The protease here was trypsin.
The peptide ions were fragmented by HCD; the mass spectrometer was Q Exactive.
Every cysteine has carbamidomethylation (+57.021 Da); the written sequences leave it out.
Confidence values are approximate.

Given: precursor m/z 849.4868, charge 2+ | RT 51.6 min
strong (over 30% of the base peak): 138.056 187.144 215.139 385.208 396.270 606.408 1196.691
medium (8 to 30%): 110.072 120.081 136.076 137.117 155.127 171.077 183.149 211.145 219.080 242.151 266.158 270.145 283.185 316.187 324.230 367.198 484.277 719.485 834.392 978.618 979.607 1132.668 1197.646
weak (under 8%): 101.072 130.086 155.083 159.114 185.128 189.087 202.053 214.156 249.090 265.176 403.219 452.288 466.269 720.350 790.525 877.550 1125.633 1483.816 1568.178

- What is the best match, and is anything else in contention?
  {"TITSVAM[+15.9949]TSALPIIQK[+8.0142]": 0.99}

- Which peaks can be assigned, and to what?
  155.127 y1, 283.185 y2, 396.270 y3, 606.408 y5, 719.485 y6, 790.525 y7, 877.550 y8, 978.618 y9, 1125.633 y10, 1196.691 y11, 1483.816 y14, 215.139 b2, 316.187 b3, 403.219 b4, 720.350 b7, 137.117 y1-H2O, 265.176 y2-H2O, 266.158 y2-NH3, 385.208 b4-H2O, 484.277 b5-H2O, 187.144 a2, 171.077 internal TS-H2O, 183.149 internal LP-CO, 185.128 internal AL, 189.087 internal TS, 211.145 internal LP, 214.156 internal IQ-CO, 219.080 internal AM[+15.9949], 242.151 internal IQ, 249.090 internal M[+15.9949]T, 324.230 internal LPI, 452.288 internal PIIQ, 101.072 Imm-Q

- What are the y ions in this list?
  y1, y2, y3, y5, y6, y7, y8, y9, y10, y11 and y14.

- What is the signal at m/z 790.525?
  The peak at m/z 790.525 is y7: the last 7 residues (ALPIIQK), charge 1+.

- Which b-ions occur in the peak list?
  b2, b3, b4 and b7.

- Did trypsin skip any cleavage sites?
  No missed sites.